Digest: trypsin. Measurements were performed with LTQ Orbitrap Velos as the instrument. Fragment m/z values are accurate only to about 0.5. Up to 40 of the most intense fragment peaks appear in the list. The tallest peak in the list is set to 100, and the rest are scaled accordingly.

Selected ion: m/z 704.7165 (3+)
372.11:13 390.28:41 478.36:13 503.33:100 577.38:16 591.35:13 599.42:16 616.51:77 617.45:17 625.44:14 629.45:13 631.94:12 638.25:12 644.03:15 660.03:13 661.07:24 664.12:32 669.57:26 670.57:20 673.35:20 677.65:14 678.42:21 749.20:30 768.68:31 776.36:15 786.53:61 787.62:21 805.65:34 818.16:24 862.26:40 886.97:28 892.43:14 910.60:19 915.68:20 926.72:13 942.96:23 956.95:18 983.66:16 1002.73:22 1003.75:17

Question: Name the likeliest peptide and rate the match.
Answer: SLETEHKALTSEVALLQSR - near certain, 99%

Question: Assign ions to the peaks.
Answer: y4 503.33 | y5 616.51 | y7 786.53 | y3 390.28 | b16(2+) 862.26 | b15(2+) 805.65 | b12(2+) 664.12 | b14(2+) 749.20 | y9 1002.73 | y7 iso1 787.62 | y8 915.68 | y5 iso1 617.45 | y9 iso1 1003.75 | b11(2+) or y5-NH3 599.42

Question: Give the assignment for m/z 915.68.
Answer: The m/z 915.68 peak is y8, meaning the last 8 residues (EVALLQSR), charge 1+.

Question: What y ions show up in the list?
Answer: y3, y4, y5, y7, y8 and y9.

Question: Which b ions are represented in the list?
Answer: b12, b14, b15 and b16.